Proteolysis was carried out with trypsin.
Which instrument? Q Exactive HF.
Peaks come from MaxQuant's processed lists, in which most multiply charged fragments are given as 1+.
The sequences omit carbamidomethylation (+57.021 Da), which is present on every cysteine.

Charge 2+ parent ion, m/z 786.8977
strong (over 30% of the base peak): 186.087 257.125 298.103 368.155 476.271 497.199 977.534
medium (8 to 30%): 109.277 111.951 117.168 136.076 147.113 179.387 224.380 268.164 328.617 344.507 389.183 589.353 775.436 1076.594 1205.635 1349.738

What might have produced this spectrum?
(-17.03)-QAGQEVTTWLSELK 0.99

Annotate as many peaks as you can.
y1 at 147.113 | y4 at 476.271 | y5 at 589.353 | y6 at 775.436 | y8 at 977.534 | y9 at 1076.594 | y10 at 1205.635 | b4 at 368.155 | b5 at 497.199 | int. GQ at 186.087 | int. AGQ at 257.125 | int. TTW at 389.183

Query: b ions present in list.
b4 and b5.

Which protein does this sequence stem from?
Threonine synthase (BJF96_g7971, A0AA44WBW3), residues 401 to 414 (shared; other genes: 1).

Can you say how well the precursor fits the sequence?
The calculated m/z equals 786.8988; accordingly, the error equals -1.5 ppm.